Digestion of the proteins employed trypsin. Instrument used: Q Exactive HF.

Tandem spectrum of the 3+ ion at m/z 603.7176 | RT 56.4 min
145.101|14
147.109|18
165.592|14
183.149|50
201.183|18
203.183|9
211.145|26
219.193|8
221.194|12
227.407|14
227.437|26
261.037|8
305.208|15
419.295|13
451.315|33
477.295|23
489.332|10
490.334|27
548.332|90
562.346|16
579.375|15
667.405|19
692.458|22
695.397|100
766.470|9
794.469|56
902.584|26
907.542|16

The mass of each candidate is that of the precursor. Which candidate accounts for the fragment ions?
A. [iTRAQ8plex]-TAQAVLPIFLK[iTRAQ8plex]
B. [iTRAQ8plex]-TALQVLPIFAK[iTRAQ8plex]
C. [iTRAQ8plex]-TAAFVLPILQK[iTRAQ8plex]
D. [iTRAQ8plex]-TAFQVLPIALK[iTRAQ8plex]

[iTRAQ8plex]-TAAFVLPILQK[iTRAQ8plex] (C). The b and y ion matches total 2 for A, 2 for B, 9 for C and 2 for D.

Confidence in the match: very strong
Peaks accounted for:
305.208 whole tag
451.315 y(1)+
477.295 b(2)+
548.332 b(3)+
562.346 y(2)-NH3+
579.375 y(2)+
667.405 a(4)+
692.458 y(3)+
695.397 b(4)+
766.470 a(5)+
794.469 b(5)+
902.584 y(5)+
907.542 b(6)+